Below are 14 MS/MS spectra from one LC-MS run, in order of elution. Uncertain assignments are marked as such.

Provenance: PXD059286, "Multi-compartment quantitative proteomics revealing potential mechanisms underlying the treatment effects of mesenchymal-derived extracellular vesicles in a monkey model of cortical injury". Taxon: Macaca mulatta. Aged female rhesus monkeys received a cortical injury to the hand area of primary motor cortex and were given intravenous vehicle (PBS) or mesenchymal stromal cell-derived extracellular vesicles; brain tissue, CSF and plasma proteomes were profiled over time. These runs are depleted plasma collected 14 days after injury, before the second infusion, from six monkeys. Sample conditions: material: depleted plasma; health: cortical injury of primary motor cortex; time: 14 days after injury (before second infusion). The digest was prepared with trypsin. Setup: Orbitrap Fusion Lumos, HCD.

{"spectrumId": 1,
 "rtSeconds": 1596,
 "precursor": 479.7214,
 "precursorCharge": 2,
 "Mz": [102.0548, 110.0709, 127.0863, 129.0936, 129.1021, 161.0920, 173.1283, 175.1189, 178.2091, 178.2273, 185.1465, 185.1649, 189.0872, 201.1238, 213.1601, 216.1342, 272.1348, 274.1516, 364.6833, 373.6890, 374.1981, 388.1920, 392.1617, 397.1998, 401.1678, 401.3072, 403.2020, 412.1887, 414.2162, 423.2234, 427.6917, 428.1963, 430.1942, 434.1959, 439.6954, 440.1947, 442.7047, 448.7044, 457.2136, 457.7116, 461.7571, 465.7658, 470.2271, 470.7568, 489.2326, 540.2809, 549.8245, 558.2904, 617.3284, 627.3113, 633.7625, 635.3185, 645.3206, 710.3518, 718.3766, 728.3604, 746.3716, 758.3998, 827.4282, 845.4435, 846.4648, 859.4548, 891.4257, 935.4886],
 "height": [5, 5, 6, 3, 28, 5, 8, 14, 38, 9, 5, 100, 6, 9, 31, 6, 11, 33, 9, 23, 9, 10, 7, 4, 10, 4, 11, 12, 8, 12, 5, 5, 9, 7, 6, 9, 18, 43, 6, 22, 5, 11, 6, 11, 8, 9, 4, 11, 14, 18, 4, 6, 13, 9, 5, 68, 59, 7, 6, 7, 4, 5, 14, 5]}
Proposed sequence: unassigned

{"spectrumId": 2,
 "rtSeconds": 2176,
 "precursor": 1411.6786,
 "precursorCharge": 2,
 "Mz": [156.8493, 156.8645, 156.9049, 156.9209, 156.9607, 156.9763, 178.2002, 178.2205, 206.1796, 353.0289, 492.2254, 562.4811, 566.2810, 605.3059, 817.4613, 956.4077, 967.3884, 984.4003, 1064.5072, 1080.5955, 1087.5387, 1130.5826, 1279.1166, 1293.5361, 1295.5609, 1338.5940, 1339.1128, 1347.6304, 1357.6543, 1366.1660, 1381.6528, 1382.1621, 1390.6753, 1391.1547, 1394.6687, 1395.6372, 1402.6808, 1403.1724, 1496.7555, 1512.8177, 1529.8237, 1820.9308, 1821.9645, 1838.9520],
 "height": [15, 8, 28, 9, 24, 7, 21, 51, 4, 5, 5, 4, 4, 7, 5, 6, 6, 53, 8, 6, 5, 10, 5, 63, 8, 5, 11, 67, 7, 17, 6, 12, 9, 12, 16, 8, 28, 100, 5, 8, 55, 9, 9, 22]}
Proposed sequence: KHWNEC(+57.02)EPPDSRRPSEIVIGQC(+57.02)K
Reliability: 0.90
Bonds covered: 10 of 22 | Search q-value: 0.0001 | Order not fixed by the main ion series: W3-N4, C6-E7, P8-D10, S11-R13, P14-E16, I17-V18, G20-K23
Explained peaks:
492.2254	y4
566.2810	b4
605.3059	y5
817.4613	y7
956.4077	a7
967.3884	b7-NH3
984.4003	b7
1064.5072	y18++
1130.5826	y10
1279.1166	y21++
1293.5361	b10
1339.1128	y22-NH3++
1347.6304	y22++
1402.6808	parent-H2O++
1403.1724	parent-NH3++
1512.8177	y13-NH3
1529.8237	y13
1820.9308	y16-H2O
1838.9520	y16

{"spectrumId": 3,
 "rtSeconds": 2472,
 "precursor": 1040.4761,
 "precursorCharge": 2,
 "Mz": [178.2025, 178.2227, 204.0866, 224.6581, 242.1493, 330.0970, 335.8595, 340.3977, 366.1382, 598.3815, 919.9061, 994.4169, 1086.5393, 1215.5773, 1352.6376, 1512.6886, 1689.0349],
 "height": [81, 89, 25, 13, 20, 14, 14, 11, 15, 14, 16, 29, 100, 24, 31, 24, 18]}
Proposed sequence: IQYYC(+57.02)HEPYYKMQTR
Reliability: 0.90
Bonds covered: 5 of 14 | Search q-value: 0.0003 | Order not fixed by the main ion series: I1-Q2, P8-R15
Explained peaks:
242.1493	b2
919.9061	y13++
994.4169	b7
1086.5393	y8
1215.5773	y9
1352.6376	y10
1512.6886	y11

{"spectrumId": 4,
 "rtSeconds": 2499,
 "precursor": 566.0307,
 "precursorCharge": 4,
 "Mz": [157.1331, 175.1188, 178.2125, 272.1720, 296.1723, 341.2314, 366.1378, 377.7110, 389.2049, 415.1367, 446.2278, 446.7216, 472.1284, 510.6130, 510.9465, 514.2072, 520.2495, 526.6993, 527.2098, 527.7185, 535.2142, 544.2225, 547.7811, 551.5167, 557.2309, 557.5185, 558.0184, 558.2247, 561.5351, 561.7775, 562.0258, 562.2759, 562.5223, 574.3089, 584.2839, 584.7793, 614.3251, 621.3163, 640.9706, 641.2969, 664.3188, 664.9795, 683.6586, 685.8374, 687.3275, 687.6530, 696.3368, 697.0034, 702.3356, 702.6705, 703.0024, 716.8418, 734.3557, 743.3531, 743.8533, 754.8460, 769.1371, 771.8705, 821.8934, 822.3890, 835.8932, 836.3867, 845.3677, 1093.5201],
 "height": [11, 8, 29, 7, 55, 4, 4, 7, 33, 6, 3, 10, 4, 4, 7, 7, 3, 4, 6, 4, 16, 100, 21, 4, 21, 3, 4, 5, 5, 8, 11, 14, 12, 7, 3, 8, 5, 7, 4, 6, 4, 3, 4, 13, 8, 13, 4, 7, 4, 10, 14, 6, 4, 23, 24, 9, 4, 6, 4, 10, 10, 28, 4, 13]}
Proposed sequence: AIRC(+57.02)PRPQDFENGEYRPR
Reliability: 0.99
Bonds covered: 9 of 17 | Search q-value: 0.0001 | Order not fixed by the main ion series: A1-R3, C4-R6, P7-D9, G13-E14, Y15-R16
Explained peaks:
157.1331	a2
175.1188	y1
272.1720	y2
296.1723	y4++
341.2314	b3
377.7110	b6++
389.2049	y6++
446.2278	y7++
547.7811	b9++
561.5351	parent-H2O++++
561.7775	parent-NH3++++
562.0258	parent-NH3++++ 13C
562.2759	parent-NH3++++ 13C2
562.5223	parent-NH3++++ 13C3
574.3089	y4-NH3
584.2839	y9++
621.3163	b10++
640.9706	y15+++
685.8374	b11++
696.3368	b17+++
734.3557	b12-NH3++
835.8932	b14++

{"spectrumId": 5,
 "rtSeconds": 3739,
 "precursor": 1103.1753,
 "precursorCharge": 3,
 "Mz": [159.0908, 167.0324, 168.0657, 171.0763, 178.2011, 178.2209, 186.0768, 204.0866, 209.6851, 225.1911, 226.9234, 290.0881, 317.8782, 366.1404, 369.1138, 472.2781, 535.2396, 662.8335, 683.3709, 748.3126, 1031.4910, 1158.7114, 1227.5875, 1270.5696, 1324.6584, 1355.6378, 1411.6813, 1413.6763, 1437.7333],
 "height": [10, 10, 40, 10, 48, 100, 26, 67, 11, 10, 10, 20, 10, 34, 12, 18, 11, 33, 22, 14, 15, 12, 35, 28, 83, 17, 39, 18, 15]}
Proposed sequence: SDSKGHGSWSGPSPQC(+57.02)LQSPPVTSC(+57.02)PNPEVK
Reliability: 0.60
Explained peaks:
159.0908	immonium W
472.2781	y4
662.8335	y12++
683.3709	y6
1031.4910	y9
1227.5875	y11
1270.5696	b13
1324.6584	y12
1411.6813	y13

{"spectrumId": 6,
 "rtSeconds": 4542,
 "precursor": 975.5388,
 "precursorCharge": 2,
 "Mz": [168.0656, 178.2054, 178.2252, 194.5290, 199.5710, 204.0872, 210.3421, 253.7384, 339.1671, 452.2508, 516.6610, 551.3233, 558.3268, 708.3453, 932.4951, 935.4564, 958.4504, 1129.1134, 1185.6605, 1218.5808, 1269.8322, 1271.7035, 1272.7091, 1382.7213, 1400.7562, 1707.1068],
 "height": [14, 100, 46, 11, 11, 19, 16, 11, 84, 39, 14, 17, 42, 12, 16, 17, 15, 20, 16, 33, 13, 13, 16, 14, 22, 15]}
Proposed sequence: (-17.03)-QVQLVQSGAEIKQPGASVK
Reliability: 0.90
Bonds covered: 5 of 18 | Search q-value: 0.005 | Order not fixed by the main ion series: Q1-Q3, S7-Q13, P14-K19
Explained peaks:
339.1671	b3
452.2508	b4
551.3233	b5
558.3268	y6
1271.7035	y13
1272.7091	y13 13C
1382.7213	y14-NH3

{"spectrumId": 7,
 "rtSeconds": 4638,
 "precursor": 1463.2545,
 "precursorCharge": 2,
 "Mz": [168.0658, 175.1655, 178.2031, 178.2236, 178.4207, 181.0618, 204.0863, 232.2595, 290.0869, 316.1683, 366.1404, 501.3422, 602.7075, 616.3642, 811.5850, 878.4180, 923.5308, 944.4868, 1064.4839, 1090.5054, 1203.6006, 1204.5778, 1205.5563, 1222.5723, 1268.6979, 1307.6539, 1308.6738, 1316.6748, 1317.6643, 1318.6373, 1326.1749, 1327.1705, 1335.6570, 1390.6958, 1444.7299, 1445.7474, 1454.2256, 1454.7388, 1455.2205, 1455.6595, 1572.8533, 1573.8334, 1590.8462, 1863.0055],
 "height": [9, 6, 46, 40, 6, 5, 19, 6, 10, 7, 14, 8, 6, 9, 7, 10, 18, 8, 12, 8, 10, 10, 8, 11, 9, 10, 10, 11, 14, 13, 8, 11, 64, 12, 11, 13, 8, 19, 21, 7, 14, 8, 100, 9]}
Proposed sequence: YLDKTEQWSALPPETKDHAVDLIQK
Reliability: 0.90
Bonds covered: 10 of 24 | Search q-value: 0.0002 | Order not fixed by the main ion series: Y1-K4, T5-Q7, S9-A10, P12-K16, H18-V20, Q24-K25
Explained peaks:
501.3422	y4
616.3642	y5
878.4180	b7
923.5308	y8
944.4868	b16++
1064.4839	b8
1203.6006	y21++
1204.5778	b10-H2O
1205.5563	b10-NH3
1222.5723	b10
1307.6539	a11
1316.6748	y23-NH3++
1317.6643	b11-H2O
1318.6373	b11-NH3
1326.1749	b23++
1335.6570	b11
1454.2256	parent-H2O++
1454.7388	parent-NH3++
1572.8533	y14-H2O
1573.8334	y14-NH3
1590.8462	y14

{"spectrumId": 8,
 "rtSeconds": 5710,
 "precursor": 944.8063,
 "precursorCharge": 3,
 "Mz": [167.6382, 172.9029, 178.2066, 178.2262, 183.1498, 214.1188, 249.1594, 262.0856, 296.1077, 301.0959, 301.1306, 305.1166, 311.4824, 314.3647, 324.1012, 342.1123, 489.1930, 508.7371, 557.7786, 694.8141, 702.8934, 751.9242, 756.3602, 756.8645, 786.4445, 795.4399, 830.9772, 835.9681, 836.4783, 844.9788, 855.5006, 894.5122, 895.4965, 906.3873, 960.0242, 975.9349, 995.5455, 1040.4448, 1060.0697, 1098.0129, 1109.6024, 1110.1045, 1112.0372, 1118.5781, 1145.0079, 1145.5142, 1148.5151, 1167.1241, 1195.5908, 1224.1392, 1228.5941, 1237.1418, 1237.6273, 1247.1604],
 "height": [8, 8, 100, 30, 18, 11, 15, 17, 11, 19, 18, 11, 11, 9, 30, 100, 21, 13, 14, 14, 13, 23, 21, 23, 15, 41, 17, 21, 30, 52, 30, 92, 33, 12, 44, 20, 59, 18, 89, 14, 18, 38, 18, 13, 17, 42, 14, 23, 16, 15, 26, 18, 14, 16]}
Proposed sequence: TIDRLAGKPTHVNVSVVMAEVDGTC(+57.02)Y
Reliability: 0.90
Bonds covered: 11 of 25 | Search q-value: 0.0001 | Order not fixed by the main ion series: T1-K8, P9-V14, G23-T24, C25-Y26
Explained peaks:
214.1188	internal-VN
262.0856	internal-TC(+57.02)
324.1012	y2-H2O
342.1123	y2
751.9242	b14++
786.4445	b15-H2O++
795.4399	b15++
835.9681	b16-H2O++
844.9788	b16++
855.5006	b8
894.5122	b17++
960.0242	b18++
995.5455	b19++
1060.0697	b20++
1109.6024	b21++
1110.1045	b21++ 13C
1167.1241	b22++
1237.1418	b24-H2O++
1237.6273	b24-NH3++

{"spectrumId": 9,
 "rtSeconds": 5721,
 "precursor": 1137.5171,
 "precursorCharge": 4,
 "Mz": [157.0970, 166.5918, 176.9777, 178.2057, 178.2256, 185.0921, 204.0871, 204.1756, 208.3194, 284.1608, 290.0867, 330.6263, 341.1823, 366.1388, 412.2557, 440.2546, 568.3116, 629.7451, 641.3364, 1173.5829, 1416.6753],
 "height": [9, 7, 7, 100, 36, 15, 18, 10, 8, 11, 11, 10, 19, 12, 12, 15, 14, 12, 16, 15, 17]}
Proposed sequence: not identified

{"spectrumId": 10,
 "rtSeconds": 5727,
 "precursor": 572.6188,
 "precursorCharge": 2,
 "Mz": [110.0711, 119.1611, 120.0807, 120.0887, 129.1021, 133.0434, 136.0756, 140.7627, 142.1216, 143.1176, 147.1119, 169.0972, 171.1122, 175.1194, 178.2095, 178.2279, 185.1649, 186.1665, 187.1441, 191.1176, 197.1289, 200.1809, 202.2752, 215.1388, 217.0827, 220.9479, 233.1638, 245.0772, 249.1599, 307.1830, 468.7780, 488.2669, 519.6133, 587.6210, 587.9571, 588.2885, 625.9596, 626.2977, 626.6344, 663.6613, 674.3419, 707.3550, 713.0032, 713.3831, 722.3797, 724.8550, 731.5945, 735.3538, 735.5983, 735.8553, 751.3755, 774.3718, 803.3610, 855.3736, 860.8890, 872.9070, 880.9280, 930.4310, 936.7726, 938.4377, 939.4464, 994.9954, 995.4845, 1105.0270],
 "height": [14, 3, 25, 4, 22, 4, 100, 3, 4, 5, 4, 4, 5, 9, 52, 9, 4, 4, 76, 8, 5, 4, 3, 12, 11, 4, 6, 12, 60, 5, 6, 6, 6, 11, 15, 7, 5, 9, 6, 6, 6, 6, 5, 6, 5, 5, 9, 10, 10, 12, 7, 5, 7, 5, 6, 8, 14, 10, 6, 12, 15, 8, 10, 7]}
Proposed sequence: unidentified

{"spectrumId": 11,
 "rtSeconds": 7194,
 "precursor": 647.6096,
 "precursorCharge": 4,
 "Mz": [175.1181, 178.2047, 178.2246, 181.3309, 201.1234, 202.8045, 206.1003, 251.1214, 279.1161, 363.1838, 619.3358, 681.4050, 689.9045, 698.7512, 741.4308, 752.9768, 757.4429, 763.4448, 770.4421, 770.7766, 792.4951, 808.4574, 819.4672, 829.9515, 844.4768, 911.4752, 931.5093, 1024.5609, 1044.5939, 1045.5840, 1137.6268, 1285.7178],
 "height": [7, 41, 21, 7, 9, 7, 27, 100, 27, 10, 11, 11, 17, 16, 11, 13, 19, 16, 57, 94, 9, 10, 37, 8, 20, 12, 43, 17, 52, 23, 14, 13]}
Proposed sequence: MFSEPARADIALLKLSSPAIITDK
Reliability: 0.90
Bonds covered: 8 of 23 | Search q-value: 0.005 | Order not fixed by the main ion series: E4-K14, P18-I21, T22-K24
Explained peaks:
201.1234	internal-LS
251.1214	a2
279.1161	b2
363.1838	y3
741.4308	y21+++
757.4429	y7
770.4421	y22+++
770.7766	y22+++ 13C
819.4672	y23+++
844.4768	y8
931.5093	y9
1044.5939	y10

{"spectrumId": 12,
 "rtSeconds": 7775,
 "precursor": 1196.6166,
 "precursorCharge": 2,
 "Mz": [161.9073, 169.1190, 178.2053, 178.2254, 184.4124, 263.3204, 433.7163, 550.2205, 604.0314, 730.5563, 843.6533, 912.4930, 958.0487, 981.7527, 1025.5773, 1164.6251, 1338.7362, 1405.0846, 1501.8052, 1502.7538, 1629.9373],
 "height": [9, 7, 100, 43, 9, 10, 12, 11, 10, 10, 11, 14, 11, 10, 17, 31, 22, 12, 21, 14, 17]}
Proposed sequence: M(+15.99)LEEIMKYEALILTHDASIR
Reliability: 0.35
Other possibilities: MLEEIM(+15.99)KYEALILTHDASIR (0.25)
The fragments leave the site open.
Explained peaks, taking the likeliest candidate:
912.4930	y8
1025.5773	y9
1338.7362	y12
1501.8052	y13

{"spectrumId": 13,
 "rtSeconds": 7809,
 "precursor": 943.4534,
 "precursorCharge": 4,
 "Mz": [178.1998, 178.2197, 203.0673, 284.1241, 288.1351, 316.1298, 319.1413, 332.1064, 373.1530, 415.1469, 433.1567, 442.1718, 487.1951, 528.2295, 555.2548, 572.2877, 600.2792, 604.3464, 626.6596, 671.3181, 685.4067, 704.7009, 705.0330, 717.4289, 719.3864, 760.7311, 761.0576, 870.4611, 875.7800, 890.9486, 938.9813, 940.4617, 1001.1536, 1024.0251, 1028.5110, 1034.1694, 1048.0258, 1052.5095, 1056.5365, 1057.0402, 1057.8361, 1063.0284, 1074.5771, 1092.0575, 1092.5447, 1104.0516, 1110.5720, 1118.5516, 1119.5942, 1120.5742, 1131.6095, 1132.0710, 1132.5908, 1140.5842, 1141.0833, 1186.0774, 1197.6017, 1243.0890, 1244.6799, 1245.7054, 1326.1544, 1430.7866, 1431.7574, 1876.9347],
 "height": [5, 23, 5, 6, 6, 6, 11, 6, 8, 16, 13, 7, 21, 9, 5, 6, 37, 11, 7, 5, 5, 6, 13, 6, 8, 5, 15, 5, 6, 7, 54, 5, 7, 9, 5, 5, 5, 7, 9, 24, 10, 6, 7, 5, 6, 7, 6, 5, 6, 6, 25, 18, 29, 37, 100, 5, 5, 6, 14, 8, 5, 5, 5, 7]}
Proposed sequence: (-17.03)-QGFGNIATNTDGKNYC(+57.02)GLPGEYWLGNDKISQLTR
Reliability: 0.90
Bonds covered: 14 of 33 | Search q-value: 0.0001 | Order not fixed by the main ion series: Q1-F3, T8-Y15, G17-L18, P19-Y22, N26-K28, S30-R34
Explained peaks:
284.1241	internal-PGE
288.1351	a3
316.1298	b3
319.1413	internal-FGN
373.1530	b4
487.1951	b5
572.2877	a6
600.2792	b6
604.3464	y5
671.3181	b7
717.4289	y6
938.9813	y16++
1024.0251	y18++
1034.1694	y27+++
1057.8361	y28+++
1074.5771	y9
1104.0516	y19++
1131.6095	y10
1244.6799	y11
1326.1544	y23-H2O++
1430.7866	y12
1876.9347	y16

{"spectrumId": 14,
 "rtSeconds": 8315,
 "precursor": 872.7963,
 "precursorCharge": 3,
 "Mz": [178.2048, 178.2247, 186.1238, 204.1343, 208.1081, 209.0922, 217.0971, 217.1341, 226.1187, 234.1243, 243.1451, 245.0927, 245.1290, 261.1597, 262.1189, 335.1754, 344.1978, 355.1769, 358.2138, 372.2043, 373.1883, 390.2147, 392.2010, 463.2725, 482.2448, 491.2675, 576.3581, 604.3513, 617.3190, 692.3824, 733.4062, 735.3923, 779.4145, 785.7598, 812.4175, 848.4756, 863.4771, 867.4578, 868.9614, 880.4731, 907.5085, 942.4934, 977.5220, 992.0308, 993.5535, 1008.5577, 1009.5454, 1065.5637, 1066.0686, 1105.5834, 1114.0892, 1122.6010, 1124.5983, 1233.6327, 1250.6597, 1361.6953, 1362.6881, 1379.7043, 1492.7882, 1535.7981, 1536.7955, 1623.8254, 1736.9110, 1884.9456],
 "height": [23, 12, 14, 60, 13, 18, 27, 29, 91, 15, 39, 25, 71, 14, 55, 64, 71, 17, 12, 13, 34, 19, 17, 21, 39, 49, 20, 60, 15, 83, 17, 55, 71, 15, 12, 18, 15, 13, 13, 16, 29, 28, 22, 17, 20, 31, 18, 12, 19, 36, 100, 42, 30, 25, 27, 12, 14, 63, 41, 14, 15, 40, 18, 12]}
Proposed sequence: FNKPFVFLMIEQNTKSPLFMGK
Reliability: 0.99
Bonds covered: 18 of 21 | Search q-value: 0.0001 | Order not fixed by the main ion series: F1-N2, P17-L18, G21-K22
Explained peaks:
186.1238	y2-H2O
204.1343	y2
217.1341	internal-PF-CO
234.1243	a2
243.1451	internal-NK
245.0927	b2-NH3
245.1290	internal-PF
261.1597	internal-FL
262.1189	b2
335.1754	y3
344.1978	internal-PFV
358.2138	internal-LMI
372.2043	b3-H2O
373.1883	b3-NH3
390.2147	b3
392.2010	internal-FLM
482.2448	y4
491.2675	internal-PFVF
604.3513	internal-PFVFL
692.3824	y6
733.4062	b6
735.3923	internal-PFVFLM
779.4145	y7
785.7598	y20+++
812.4175	y14++
868.9614	y15++
880.4731	b7
907.5085	y8
942.4934	y16++
992.0308	y17++
993.5535	b8
1008.5577	y9
1065.5637	y18++
1066.0686	y18++ 13C
1105.5834	y10-NH3
1114.0892	y19++
1122.6010	y10
1124.5983	b9
1233.6327	y11-NH3
1250.6597	y11
1361.6953	y12-H2O
1362.6881	y12-NH3
1379.7043	y12
1492.7882	y13
1623.8254	y14
1736.9110	y15